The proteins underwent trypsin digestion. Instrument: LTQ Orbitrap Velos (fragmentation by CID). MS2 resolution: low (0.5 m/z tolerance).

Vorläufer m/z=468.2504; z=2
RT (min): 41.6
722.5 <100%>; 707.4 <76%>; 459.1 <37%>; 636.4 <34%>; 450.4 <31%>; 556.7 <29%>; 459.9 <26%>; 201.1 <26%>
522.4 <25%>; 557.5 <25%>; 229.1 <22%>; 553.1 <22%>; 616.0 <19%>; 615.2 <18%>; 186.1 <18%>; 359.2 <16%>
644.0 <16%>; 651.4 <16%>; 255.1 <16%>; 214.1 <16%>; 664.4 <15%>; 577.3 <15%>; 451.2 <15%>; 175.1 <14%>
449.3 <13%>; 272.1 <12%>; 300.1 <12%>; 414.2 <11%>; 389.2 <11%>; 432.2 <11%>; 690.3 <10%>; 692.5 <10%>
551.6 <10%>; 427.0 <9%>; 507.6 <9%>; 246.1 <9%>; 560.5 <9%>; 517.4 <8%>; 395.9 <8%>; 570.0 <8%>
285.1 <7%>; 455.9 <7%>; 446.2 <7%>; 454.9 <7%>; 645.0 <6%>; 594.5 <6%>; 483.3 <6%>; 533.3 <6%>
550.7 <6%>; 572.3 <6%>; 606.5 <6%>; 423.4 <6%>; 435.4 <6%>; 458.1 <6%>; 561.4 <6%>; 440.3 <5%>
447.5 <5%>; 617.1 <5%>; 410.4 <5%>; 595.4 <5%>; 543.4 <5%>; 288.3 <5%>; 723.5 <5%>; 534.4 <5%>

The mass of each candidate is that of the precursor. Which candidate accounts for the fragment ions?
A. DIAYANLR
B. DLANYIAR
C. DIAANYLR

DLANYIAR, choice B.

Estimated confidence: 99%
Labelled peaks: 175.1: y1+, 201.1: a2+, 229.1: b2+, 246.1: y2+, 272.1: a3+, 300.1: b3+, 359.2: y3+, 414.2: b4+, 459.1: precursor-H2O++, 522.4: y4+, 577.3: b5+, 636.4: y5+, 690.3: b6+, 707.4: y6+